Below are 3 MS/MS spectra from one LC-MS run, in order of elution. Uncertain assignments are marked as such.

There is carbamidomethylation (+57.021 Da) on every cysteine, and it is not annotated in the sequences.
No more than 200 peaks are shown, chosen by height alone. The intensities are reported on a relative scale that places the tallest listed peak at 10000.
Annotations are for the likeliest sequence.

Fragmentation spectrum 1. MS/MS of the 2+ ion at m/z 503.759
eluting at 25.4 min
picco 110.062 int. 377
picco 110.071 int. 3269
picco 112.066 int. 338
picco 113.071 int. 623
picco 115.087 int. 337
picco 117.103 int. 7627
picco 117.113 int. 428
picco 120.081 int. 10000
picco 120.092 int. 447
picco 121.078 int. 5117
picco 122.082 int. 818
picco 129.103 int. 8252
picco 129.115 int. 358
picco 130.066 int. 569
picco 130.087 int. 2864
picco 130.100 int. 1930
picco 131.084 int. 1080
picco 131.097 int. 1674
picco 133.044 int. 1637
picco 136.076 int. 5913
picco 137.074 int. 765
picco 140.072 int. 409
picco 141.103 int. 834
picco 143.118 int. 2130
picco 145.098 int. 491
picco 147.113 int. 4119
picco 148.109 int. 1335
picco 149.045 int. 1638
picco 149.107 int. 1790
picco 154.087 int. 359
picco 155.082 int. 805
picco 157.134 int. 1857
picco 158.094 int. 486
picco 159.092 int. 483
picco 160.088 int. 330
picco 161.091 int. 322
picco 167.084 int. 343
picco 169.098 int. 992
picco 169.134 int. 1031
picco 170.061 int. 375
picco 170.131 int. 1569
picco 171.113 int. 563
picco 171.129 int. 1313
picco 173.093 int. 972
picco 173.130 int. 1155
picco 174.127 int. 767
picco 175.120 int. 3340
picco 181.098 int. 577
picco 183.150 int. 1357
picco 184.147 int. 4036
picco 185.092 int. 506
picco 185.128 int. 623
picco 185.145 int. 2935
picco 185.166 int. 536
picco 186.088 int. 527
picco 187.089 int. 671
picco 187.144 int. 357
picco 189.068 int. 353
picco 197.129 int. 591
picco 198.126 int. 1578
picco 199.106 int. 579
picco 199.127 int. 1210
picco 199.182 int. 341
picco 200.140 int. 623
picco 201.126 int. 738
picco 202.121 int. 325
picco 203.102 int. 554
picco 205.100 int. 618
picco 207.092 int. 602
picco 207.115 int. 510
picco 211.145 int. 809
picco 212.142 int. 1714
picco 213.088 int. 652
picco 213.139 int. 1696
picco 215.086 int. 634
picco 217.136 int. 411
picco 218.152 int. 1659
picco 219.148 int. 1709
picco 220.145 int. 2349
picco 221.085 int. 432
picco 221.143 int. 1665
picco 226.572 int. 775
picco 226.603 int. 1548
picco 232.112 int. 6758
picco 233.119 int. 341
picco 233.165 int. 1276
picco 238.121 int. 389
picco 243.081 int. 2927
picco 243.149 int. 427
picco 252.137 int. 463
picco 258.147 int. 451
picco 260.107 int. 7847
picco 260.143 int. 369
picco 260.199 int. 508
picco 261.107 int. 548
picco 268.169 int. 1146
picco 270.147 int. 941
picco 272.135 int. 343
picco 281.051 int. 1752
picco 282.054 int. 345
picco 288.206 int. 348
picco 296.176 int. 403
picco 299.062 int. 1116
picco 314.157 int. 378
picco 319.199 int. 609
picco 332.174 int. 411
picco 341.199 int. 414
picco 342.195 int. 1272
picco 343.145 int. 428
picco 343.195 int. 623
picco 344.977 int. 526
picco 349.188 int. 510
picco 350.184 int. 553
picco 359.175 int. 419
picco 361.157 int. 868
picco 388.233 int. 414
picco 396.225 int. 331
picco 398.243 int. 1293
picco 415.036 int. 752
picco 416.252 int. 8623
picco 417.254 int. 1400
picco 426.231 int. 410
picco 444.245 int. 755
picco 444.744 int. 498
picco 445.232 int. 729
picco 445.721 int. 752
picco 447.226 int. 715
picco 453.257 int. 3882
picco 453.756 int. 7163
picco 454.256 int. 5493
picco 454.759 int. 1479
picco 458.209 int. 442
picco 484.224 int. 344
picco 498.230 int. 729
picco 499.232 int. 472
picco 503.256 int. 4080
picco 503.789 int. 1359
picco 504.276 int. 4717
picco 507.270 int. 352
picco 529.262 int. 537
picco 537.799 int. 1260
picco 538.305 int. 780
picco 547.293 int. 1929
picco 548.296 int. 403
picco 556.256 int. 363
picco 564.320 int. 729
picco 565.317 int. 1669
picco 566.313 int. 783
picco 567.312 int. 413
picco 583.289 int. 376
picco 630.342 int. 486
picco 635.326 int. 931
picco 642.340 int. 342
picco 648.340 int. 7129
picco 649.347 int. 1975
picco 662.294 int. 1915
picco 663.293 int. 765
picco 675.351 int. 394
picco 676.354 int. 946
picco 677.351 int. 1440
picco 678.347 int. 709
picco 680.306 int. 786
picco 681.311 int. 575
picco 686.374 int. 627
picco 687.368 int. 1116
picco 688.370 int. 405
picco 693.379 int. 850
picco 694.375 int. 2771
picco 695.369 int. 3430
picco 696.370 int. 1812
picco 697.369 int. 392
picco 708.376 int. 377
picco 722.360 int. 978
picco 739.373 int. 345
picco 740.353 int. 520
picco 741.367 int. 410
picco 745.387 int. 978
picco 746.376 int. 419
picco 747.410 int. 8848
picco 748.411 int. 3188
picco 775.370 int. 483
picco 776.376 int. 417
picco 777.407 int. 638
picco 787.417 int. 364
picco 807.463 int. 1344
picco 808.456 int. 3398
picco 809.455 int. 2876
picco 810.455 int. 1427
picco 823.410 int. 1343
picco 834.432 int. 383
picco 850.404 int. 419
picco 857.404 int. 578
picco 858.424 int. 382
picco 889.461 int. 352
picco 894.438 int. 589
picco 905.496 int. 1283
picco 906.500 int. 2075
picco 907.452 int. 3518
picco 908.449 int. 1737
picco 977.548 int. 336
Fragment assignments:
129.103 y1-H2O
130.087 y1-NH3
133.044 imm(C(cam))
147.113 y1
200.140 y2-H2O
201.126 y2-NH3
218.152 y2
232.112 a2
233.119 a2 iso1
252.137 int PTA-H2O
260.107 b2
270.147 int PTA
319.199 y3
343.145 int CVT-H2O
359.175 b3
361.157 int CVT
398.243 y4-H2O
416.252 y4
417.254 y4 iso1
547.293 y5
548.296 y5 iso1
648.340 y6
649.347 y6 iso1
747.410 y7
748.411 y7 iso1
Leading candidate: VCVTMPTAK (0.99)
PTMs: only the fixed ones | Chemical formula: C42H75N11O13S2 | Bonds covered: 7 of 8

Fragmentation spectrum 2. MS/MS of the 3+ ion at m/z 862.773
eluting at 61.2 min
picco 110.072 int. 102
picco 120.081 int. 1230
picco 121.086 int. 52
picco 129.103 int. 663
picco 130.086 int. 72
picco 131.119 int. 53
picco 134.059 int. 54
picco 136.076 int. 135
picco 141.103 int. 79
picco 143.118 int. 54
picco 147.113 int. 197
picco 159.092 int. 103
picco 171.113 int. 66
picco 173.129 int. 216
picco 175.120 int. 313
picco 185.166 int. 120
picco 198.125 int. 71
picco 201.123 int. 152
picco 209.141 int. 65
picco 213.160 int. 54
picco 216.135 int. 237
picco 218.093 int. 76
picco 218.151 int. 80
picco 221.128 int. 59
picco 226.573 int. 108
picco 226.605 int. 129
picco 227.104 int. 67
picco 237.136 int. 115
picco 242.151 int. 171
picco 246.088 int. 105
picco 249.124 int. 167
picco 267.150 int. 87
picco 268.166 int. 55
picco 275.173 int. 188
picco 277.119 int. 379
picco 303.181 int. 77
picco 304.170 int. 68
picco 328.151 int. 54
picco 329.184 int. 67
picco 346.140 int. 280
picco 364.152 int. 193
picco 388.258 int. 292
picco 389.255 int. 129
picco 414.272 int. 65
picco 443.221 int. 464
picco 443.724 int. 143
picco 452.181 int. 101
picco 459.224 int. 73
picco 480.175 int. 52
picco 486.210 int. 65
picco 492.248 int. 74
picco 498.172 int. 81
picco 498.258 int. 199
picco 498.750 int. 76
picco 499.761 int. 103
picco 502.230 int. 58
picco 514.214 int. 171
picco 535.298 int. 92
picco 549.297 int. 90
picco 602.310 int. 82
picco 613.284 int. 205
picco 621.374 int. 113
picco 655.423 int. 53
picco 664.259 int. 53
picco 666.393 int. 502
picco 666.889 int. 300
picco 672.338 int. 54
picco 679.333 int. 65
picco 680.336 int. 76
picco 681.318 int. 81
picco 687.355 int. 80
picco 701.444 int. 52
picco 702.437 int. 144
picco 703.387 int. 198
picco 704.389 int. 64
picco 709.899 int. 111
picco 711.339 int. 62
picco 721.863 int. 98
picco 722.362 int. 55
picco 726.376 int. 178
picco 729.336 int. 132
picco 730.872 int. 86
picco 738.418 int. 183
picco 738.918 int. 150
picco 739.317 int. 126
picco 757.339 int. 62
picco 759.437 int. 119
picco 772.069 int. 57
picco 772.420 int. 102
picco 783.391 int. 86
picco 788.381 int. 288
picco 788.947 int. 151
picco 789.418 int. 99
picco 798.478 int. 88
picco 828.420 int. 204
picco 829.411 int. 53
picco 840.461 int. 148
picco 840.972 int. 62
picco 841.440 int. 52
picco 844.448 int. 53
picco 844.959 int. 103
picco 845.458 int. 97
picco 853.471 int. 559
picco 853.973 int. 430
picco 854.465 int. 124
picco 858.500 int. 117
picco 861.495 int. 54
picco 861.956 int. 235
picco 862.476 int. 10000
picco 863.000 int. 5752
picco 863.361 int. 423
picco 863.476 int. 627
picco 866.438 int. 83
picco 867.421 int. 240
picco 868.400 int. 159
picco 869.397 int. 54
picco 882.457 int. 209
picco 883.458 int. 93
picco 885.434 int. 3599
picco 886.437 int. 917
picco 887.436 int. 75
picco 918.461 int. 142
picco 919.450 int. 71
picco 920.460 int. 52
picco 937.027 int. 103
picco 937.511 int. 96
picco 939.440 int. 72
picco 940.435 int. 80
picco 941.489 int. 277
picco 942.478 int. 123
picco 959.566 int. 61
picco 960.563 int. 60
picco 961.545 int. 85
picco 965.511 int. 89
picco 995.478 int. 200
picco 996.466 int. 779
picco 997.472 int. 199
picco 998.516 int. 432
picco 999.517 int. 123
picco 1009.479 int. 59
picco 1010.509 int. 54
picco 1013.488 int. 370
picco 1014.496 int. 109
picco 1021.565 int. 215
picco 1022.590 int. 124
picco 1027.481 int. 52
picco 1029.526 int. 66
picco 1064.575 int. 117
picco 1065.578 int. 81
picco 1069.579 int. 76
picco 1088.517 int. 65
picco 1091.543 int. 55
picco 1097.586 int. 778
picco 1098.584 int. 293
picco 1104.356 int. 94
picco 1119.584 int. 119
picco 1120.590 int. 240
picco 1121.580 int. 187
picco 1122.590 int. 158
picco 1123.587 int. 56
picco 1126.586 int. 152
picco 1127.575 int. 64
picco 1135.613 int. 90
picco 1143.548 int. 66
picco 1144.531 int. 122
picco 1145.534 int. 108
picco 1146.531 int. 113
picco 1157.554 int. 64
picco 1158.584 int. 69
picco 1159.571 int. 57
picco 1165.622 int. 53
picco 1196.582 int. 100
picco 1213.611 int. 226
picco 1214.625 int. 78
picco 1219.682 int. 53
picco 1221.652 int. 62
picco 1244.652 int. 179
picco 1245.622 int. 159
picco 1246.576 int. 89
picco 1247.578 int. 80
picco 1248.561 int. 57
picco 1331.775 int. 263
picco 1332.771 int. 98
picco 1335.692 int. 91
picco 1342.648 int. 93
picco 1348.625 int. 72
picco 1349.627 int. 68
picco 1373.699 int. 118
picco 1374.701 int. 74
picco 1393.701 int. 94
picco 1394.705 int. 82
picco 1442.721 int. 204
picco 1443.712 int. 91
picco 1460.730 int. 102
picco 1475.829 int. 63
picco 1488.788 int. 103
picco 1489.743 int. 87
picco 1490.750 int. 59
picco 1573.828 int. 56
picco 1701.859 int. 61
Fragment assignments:
120.081 imm(F)
121.086 imm(F) iso1
129.103 y1-H2O
130.086 y1-NH3
143.118 int IG-CO
147.113 y1
171.113 int IG
185.166 int VI-CO
198.125 b2-H2O
201.123 y2-NH3
213.160 int VI
216.135 b2
218.151 y2
227.104 int PE
242.151 int LQ
249.124 int FE-CO
275.173 y3
277.119 int FE
328.151 int PET
329.184 int SLQ
346.140 int FES-H2O
364.152 int FES
388.258 y4
443.221 y9²⁺
443.724 y9²⁺ iso1
499.761 b10²⁺
514.214 int PETGE
549.297 b11²⁺
613.284 int PETGEV
687.355 b13²⁺
711.339 b7-H2O
721.863 b14-H2O²⁺
722.362 b14-H2O²⁺ iso1
729.336 b7
730.872 b14²⁺
788.381 y8
828.420 b8
867.421 y9-H2O
868.400 y9-NH3
869.397 y9-NH3 iso1
885.434 y9
886.437 y9 iso1
887.436 y9 iso2
941.489 b9
995.478 y10-H2O
996.466 y10-NH3
997.472 y10-NH3 iso1
998.516 b10
999.517 b10 iso1
1013.488 y10
1014.496 y10 iso1
1097.586 b11
1098.584 b11 iso1
1126.586 y11
1196.582 y12-NH3
1213.611 y12
1214.625 y12 iso1
1244.652 b12
1342.648 y13
1373.699 b13
1374.701 b13 iso1
1442.721 b14-H2O
1443.712 b14-H2O iso1
1460.730 b14
1489.743 y14
1490.750 y14 iso1
1573.828 b15
1701.859 b16
Leading candidate: SKPETGEVIGVFESLQPSD(-18.01)TDLGAK (0.35) or SKPETGEVIGVFESLQPSDTD(-18.01)LGAK (0.35) or SKPETGEVIGVFESLQPSDT(-18.01)DLGAK (0.10) or SKPETGEVIGVFESLQPS(-18.01)DTDLGAK (0.05)
Too few site-determining ions to place the modification firmly.

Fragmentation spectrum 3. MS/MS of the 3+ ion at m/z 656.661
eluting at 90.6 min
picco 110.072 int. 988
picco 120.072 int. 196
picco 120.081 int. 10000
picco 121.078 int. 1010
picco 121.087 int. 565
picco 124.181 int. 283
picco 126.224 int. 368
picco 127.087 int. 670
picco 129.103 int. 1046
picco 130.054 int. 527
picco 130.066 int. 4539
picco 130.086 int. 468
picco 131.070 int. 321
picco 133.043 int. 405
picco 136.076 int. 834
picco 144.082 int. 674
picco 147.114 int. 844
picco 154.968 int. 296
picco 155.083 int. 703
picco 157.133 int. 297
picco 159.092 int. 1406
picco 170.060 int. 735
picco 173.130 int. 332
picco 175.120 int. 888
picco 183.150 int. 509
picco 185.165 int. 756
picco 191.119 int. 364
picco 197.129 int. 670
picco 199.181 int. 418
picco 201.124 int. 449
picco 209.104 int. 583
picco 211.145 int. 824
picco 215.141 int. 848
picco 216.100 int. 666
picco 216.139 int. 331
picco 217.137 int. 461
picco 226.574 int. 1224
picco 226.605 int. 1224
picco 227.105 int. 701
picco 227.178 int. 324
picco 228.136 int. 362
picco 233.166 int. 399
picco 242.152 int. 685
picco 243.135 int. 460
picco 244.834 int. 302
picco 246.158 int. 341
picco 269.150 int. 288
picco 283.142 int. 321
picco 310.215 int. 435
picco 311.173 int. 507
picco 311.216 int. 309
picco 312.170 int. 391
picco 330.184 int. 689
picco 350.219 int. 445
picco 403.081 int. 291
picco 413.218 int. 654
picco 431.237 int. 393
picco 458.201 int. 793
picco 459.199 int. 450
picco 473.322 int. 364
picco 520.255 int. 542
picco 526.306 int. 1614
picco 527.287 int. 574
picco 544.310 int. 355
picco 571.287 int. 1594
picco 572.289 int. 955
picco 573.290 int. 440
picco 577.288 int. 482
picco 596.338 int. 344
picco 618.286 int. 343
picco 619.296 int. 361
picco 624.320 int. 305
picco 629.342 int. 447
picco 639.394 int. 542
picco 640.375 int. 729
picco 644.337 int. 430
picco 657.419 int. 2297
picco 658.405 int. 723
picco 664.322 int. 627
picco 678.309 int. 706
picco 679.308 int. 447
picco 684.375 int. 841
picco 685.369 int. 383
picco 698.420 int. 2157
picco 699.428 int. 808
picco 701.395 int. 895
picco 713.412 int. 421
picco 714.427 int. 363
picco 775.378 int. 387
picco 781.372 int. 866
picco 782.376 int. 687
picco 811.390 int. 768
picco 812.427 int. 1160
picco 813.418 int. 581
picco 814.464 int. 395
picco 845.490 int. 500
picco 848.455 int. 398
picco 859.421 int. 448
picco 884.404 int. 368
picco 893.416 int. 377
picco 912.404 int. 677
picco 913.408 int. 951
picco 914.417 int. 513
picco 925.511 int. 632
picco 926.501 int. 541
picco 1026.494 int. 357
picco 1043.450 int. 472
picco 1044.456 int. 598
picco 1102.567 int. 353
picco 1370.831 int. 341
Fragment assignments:
110.072 imm(H)
120.081 imm(F)
175.120 y1
209.104 b2
458.201 y4
520.255 b5
571.287 y5
572.289 y5 iso1
573.290 y5 iso2
684.375 y6
781.372 b7
782.376 b7 iso1
811.390 b14-H2O²⁺
812.427 y7
912.404 b8
925.511 y8
1043.450 b9
1044.456 b9 iso1
Leading candidate: AHPDVFNMMLQILED(-18.01)GR (0.70) or AHPDVFNMMLQILE(-18.01)DGR (0.15)
Too few site-determining ions to place the modification firmly.

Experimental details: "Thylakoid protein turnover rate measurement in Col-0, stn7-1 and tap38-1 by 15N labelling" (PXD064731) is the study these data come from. The sample is from Arabidopsis thaliana. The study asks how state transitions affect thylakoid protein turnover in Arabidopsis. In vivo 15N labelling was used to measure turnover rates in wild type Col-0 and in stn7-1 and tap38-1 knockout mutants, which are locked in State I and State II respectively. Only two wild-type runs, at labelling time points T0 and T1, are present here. Recorded for this sample: strain: Col-0; genotype: wild type; treatment: 15N metabolic labelling. The digest was prepared with trypsin. Instrument = Orbitrap Exploris 240; fragmentation = HCD.